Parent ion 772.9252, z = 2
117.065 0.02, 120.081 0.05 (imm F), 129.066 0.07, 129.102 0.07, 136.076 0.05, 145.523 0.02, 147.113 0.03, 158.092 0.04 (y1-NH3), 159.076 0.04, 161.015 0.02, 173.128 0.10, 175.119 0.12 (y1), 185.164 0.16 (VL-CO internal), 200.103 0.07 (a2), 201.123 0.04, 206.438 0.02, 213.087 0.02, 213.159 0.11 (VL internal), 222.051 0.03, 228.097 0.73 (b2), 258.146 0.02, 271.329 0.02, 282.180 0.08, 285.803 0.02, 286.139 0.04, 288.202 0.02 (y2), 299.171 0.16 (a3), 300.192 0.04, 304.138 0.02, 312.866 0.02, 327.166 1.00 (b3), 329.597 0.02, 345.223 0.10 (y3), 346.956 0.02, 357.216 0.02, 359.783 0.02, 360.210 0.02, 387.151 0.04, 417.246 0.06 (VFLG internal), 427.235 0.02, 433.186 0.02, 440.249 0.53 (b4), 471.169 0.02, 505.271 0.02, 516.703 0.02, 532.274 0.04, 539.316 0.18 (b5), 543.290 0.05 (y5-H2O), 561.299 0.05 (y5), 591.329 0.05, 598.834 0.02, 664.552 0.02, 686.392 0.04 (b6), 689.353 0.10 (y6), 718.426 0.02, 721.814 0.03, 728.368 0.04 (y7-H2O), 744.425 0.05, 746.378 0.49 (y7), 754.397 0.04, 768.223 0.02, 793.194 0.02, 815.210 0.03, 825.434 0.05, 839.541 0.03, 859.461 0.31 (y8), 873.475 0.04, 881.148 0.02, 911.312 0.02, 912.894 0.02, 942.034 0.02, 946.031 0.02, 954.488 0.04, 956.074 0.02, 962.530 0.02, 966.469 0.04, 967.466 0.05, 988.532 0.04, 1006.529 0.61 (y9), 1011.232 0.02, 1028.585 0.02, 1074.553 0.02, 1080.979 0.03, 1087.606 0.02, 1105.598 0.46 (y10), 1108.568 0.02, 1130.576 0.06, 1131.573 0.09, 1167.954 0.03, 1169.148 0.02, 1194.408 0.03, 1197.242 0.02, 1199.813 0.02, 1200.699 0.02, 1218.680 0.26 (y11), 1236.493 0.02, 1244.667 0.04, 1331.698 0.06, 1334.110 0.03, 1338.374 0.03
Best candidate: (ac)-GQVLVFLGQSEGLR 99%
Calculated mass: 1543.8358 Da
Precursor mass error: +0.0 ppm
Backbone bonds with an ion: 11 of 13
Source protein: Integrin alpha-IIb (ITGA2B, P08514)
Protein positions: 418-431
Protein's organism: Homo sapiens
Order not fixed by the main ion series: G1-Q2, S10-E11

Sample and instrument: Source organism: Homo sapiens. Conditions of this sample: clinical group: histologically normal; time: adult; material: platelets; extract: SDS-PAGE gel protein fractionation; method: gel fractionation, LTQ Orbitrap Elite; fraction: 09. Proteolytic enzyme: trypsin. The technique used to fragment the peptides was HCD.